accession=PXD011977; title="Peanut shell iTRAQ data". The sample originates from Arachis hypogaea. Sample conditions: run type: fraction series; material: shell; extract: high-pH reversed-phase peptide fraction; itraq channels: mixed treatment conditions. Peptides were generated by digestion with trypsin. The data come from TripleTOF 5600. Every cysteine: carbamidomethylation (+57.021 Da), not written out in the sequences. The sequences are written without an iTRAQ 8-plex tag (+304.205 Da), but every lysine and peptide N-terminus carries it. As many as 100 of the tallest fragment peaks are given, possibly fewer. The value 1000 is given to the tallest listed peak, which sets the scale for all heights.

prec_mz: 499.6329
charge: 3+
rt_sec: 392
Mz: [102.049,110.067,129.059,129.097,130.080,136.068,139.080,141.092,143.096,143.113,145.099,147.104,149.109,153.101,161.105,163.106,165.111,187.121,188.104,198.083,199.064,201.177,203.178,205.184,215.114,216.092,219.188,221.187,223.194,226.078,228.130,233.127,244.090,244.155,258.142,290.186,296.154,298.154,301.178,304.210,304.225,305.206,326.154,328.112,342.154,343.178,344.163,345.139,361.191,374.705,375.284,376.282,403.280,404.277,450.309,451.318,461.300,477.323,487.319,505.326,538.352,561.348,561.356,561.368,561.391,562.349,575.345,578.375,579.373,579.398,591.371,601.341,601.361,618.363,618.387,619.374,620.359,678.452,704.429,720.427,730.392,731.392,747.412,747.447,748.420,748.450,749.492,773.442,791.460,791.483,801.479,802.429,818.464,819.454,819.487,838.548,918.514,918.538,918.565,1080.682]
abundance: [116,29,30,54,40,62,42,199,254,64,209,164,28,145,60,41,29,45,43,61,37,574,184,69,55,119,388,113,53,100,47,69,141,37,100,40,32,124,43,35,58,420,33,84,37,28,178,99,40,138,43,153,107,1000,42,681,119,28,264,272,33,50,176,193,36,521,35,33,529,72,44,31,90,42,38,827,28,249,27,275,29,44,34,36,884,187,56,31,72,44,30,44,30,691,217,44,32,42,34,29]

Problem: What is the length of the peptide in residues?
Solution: The peptide is 8 residues long.

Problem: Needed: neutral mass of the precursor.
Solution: That works out to 1495.877 Da: (m/z − 1.00728) × 3.

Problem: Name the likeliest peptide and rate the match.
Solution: {"VTNEAVQK": "99%"}

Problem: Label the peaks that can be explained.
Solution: 290.186 y2(2+) | 345.139 int(TNE) | 376.282 a1 | 404.277 b1 | 451.318 y1 | 487.319 b2-18 | 505.326 b2 | 561.368 y2-18 | 562.349 y2-17 | 579.373 y2 | 591.371 a3 | 601.361 b3-18 | 619.374 b3 | 678.452 y3 | 730.392 b4-18 | 731.392 b4-17 | 748.420 b4 | 749.492 y4 | 791.460 a5 | 802.429 b5-17 | 819.454 b5 | 918.514 b6

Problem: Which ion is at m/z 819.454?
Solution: The ion b5 gives the peak at m/z 819.454; it corresponds to the first 5 residues (VTNEA), charge 1+.

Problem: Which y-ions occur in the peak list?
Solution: y1, y2, y3 and y4.

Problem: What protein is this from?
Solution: 5-methyltetrahydropteroyltriglutamate--homocysteine S-methyltransferase (Ahy_B06g084100, A0A444YR86), residues 431 to 438; it is shared, with other genes numbering 1.

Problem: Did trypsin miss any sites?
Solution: Zero missed sites.